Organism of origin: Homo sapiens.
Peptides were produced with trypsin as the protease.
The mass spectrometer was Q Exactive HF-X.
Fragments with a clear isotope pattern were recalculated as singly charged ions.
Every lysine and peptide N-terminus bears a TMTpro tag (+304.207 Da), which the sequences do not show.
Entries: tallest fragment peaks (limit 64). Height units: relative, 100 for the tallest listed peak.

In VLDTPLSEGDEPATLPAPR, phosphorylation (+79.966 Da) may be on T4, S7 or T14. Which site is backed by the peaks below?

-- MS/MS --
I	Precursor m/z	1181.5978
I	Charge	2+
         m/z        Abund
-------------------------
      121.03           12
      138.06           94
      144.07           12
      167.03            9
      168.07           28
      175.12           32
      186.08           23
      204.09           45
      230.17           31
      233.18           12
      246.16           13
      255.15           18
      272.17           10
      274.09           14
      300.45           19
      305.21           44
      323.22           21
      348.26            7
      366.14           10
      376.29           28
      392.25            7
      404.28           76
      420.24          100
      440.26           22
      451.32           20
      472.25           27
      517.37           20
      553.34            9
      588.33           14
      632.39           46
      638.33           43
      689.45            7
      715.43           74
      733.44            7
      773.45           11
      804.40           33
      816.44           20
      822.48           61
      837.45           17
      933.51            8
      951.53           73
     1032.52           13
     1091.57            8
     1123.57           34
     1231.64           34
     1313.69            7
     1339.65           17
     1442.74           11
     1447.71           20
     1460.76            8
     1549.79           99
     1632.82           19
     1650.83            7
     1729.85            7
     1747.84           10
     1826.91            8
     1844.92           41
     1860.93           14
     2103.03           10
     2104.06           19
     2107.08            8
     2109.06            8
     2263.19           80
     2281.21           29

The site is T4, that is, VLDT(ph)PLSEGDEPATLPAPR. When tested against y13 at 1339.65 and y15 at 1549.79, the placement at T4 holds and the placement at S7 does not. A modification at T4 accounts for y8 at 822.48, y9 at 951.53 and y15 at 1549.79, whereas one at T14 does not.

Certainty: 0.99
Marked peaks: 175.12 [y1], 255.15 [y2-17], 272.17 [y2], 305.21 [tag ion], 376.29 [a1], 404.28 [b1], 440.26 [y4], 517.37 [b2], 553.34 [y5], 632.39 [b3], 715.43 [b4-98], 822.48 [y8], 933.51 [y9-18], 951.53 [y9], 1123.57 [y11], 1313.69 [b10-98], 1339.65 [y13], 1442.74 [b11-98], 1549.79 [y15], 1632.82 [y16-98], 1747.84 [y17-98], 1860.93 [y18-98]